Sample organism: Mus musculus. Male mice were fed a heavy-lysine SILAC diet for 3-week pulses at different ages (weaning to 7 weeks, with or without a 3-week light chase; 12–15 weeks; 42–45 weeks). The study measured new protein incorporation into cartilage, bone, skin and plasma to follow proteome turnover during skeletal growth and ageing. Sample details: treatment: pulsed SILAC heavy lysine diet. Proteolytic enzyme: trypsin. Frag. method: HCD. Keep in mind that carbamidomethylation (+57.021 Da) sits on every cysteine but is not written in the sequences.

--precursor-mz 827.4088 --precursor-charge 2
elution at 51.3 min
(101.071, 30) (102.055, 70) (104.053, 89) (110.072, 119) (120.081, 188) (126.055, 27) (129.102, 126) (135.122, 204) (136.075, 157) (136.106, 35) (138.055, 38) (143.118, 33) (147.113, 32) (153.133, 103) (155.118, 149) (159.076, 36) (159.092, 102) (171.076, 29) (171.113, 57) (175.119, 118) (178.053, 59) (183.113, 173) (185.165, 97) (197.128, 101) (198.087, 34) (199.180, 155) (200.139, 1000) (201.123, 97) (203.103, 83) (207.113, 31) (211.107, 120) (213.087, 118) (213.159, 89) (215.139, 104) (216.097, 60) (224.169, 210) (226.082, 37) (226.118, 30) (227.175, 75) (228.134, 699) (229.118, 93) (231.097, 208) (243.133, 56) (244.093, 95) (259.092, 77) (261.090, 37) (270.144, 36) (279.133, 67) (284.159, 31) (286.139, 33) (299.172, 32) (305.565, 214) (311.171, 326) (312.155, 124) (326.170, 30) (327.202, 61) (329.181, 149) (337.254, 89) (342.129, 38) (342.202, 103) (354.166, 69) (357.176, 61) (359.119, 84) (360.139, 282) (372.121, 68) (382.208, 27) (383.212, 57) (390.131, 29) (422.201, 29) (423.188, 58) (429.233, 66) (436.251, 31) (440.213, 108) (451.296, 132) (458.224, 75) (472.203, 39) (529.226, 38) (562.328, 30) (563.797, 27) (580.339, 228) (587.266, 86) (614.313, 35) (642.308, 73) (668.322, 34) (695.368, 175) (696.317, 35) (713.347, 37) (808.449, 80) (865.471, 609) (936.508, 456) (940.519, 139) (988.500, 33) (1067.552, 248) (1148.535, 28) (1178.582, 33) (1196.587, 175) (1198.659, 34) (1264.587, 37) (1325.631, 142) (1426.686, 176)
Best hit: NLTEEMAGLDENIAK[Label:13C(6)]
Chance of being right: 99%
Modifications: a heavy SILAC label on K15 | Precursor mass error: +0.5 ppm | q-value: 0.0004 | Measured neutral mass: 1652.803 Da | Residues whose order the peaks leave open: N1-L2
Fragment annotation:
a2 200.139
b2 228.134
y8 865.471
y9 936.508
b3-18 311.171
TEE internal 360.139
y10 1067.552
y5 580.339
y2 224.169
TE internal 231.097
y1-18 135.122
y13 1426.686
y6 695.368
y11 1196.587
b3 329.181
y12 1325.631
y4 451.296
b3-17 312.155
b2-17 211.107
TE-18 internal 213.087
b4-18 440.213
LT internal 215.139
y1 153.133
LT-18 internal 197.128
LD-28 internal 201.123
EN internal 244.093
LD internal 229.118
y3 337.254
imm. M 104.053
b5 587.266
DEN internal 359.119
TE-28 internal 203.103
y7 808.449
EE internal 259.092
b4 458.224
imm. E 102.055
EEM-18 internal 372.121
ENI internal 357.176
EN-28 internal 216.097
GL internal 171.113
LDEN internal 472.203
TEE-18 internal 342.129
EN-18 internal 226.082
EM internal 261.090
y1-17 136.106
GL-28 internal 143.118
GLD internal 286.139
y11-18 1178.582
NIA internal 299.172
y5-18 562.328
EEM internal 390.131